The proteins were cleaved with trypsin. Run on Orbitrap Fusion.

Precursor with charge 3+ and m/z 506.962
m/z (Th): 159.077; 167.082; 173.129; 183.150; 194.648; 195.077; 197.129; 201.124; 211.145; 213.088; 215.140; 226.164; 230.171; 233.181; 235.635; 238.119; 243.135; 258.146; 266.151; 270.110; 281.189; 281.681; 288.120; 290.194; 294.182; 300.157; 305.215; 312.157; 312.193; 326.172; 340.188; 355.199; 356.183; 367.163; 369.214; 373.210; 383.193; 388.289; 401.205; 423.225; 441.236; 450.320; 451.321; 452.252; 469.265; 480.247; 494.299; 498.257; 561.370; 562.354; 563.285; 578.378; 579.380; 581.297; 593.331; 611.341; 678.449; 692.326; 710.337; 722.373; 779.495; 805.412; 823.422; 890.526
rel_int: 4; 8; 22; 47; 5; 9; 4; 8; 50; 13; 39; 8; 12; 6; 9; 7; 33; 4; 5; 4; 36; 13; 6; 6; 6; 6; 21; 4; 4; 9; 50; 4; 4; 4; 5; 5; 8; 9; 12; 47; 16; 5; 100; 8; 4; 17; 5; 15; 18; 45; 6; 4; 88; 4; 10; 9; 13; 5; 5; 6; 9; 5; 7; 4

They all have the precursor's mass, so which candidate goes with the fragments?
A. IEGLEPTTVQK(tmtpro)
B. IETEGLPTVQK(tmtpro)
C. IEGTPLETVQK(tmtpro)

Answer C: IEGTPLETVQK(tmtpro).

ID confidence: high, 99%
Peaks accounted for: y1 +K(tmtpro) at 451.321 | y1 2+ at 226.164 | y2 +Q at 579.380 | y2 2+ at 290.194 | y3 +V at 678.449 | y4 +T at 779.495 | y10 3+ at 469.265 | b2 +IE at 243.135 | b3 +G at 300.157 | b4 +T at 401.205 | b5 +P at 498.257 | b6 +L at 611.341 | y2-H2O at 561.370 | y2-NH3 at 562.354 | y2-NH3 2+ at 281.681 | y5-H2O at 890.526 | b4-H2O at 383.193 | b5-H2O at 480.247 | b6-H2O at 593.331 | b7-H2O at 722.373 | b8-H2O at 823.422 | a2 at 215.140 | a4 at 373.210 | internal-GT at 159.077 | internal-TV-CO at 173.129 | internal-PL-CO at 183.150 | internal-TV at 201.124 | internal-PL at 211.145 | internal-EGT-H2O at 270.110 | internal-EGT at 288.120 | internal-TPL-H2O at 294.182 | internal-TPL at 312.193 | internal-PLE at 340.188 | internal-GTPL at 369.214 | internal-TPLE at 441.236 | cleaved tag at 305.215